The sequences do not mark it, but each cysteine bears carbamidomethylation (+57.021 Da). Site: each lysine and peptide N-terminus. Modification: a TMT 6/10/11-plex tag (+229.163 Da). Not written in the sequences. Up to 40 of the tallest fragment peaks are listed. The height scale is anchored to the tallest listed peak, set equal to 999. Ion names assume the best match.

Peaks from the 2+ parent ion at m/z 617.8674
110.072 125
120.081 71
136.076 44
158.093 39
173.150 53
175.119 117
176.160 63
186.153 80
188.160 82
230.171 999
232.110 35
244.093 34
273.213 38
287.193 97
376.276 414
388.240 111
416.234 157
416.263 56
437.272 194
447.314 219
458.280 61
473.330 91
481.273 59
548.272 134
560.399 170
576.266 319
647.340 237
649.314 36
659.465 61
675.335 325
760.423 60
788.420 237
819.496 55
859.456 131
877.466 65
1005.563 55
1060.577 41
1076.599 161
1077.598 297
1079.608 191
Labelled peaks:
y1: 376.276
y2: 447.314
y3: 560.399
y4: 659.465
y5: 819.496
b1: 287.193
b2: 416.234
b3: 576.266
b4: 675.335
b5: 788.420
b6: 859.456
a2: 388.240
a3: 548.272
a4: 647.340
a5: 760.423
intact tag: 230.171
Best candidate: GECVLAK
Reliability: almost certain
Also possible: none close
Modifications: only the fixed ones
Molecular formula: C48[13C]8H97N11[15N]2O15S
Theoretical neutral mass: 1233.7157 Da
Intensity explained: 64%
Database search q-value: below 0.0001
Protein match: Gephyrin (Gphn, Q8BUV3)
Protein positions: 500-506
Protein's organism: Mus musculus
Observed mass: 1233.720 Da
Order not shown by the fragments: none

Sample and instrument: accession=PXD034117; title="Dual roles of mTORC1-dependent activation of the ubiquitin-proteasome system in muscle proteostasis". The sample derives from Mus musculus. The sample: material: skeletal muscle. Enzyme used for proteolysis: trypsin. For these measurements the instrument was Q Exactive HF.